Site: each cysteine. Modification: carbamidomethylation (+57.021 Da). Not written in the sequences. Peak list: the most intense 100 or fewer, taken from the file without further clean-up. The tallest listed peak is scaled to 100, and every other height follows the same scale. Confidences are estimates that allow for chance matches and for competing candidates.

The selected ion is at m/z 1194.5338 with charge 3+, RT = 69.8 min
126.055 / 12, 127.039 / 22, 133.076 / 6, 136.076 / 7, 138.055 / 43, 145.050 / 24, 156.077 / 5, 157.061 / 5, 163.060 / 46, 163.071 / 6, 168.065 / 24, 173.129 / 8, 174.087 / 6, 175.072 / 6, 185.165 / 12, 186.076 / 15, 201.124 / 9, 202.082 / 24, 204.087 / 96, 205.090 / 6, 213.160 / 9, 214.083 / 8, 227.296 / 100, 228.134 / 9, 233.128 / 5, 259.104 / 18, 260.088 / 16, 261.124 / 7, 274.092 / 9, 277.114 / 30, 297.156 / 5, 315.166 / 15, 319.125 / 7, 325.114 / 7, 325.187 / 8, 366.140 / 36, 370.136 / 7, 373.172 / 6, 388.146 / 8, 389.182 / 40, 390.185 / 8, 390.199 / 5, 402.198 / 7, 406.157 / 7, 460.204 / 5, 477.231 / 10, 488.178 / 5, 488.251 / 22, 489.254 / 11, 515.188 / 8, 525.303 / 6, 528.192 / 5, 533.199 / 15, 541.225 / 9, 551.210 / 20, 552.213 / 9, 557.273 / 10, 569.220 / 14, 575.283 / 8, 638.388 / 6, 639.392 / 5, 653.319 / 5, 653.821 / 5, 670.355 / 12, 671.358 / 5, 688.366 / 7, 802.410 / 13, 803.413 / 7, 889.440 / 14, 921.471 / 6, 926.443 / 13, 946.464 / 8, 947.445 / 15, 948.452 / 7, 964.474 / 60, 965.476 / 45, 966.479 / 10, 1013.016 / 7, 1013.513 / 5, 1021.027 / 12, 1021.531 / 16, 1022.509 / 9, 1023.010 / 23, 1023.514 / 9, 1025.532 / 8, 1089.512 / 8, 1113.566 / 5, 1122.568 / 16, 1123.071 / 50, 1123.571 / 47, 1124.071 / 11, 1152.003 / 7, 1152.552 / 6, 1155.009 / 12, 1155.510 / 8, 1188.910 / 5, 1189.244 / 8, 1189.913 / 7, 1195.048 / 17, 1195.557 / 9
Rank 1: LSPINISLNYSLDESTFK carrying about 1541 Da of N-glycan of unsettled composition
Reliability: 90%
Precursor neutral mass: 3580.580 Da
Peak identities:
* 204.087 = HexNAc oxonium
* 138.055 = HexNAc fragment oxonium
* 366.140 = HexHexNAc oxonium
* 168.065 = HexNAc-2H2O oxonium
* 1122.568 = Y1 2+
* 1021.531 = Y0 2+ 13C
* 186.076 = HexNAc-H2O oxonium
* 315.166 = int. NIS
* 926.443 = y8
* 1021.027 = Y0 2+
* 201.124 = b2
* 1089.512 = y9
* 325.187 = int. PIN
* 173.129 = a2
* 136.076 = Y immonium
* 638.388 = b6
* 205.090 = HexNAc oxonium 13C
* 525.303 = b5
* 528.192 = Hex2HexNAc oxonium
* 297.156 = int. NIS-H2O
* 639.392 = b6 13C

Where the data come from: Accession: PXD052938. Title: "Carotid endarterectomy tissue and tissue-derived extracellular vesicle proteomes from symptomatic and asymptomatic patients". Biological source: Homo sapiens. Proteins were subjected to digestion with trypsin. Peptides were fragmented with HCD and the spectra were recorded on Orbitrap Exploris 480.